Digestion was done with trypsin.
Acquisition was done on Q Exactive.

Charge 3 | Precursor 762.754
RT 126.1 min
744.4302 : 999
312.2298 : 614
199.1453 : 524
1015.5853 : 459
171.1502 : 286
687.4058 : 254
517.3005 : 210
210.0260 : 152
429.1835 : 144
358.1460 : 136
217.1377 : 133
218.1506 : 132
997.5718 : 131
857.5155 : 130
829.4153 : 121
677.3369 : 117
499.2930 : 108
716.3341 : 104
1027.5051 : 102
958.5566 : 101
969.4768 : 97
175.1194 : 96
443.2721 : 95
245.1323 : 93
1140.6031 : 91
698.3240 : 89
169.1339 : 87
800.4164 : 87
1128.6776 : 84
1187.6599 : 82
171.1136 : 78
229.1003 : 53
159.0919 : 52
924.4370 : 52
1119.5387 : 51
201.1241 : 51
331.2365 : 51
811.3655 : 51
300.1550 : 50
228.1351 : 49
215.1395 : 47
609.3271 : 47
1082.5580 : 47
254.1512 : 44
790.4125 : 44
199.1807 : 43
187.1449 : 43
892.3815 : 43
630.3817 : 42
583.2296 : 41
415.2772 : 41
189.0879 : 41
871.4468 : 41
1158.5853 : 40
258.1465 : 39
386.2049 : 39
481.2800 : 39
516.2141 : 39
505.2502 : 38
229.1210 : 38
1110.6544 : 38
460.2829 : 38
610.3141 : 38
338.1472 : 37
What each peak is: 218.1506 = y(2) | 331.2365 = y(3) | 460.2829 = y(4) | 517.3005 = y(5) | 630.3817 = y(6) | 687.4058 = y(7) | 744.4302 = y(8) | 857.5155 = y(9) | 958.5566 = y(10) | 1015.5853 = y(11) | 1128.6776 = y(12) | 199.1453 = b(2) | 312.2298 = b(3) | 443.2721 = b(4) | 800.4164 = b(7) | 871.4468 = b(8) | 1158.5853 = b(11) | 201.1241 = y(2)-NH3 | 499.2930 = y(5)-H2O | 997.5718 = y(11)-H2O | 1110.6544 = y(12)-H2O | 1027.5051 = b(10)-H2O | 171.1502 = a(2) | 415.2772 = a(4) | 171.1136 = IG internal | 187.1449 = TL-CO internal | 215.1395 = TL internal | 217.1377 = LM-CO internal | 228.1351 = LGG internal | 229.1003 = MP internal | 245.1323 = LM internal | 300.1550 = IGE internal | 358.1460 = PME internal | 429.1835 = PMEA internal | 516.2141 = PMEAS internal
First choice: VVLMPMEASSLIGTLGGIGEIAK 0.99
Chemical formula: C101H176N24O31S2 | Monoisotopic mass: 2285.2375 Da | Cleavages seen: 16 of 22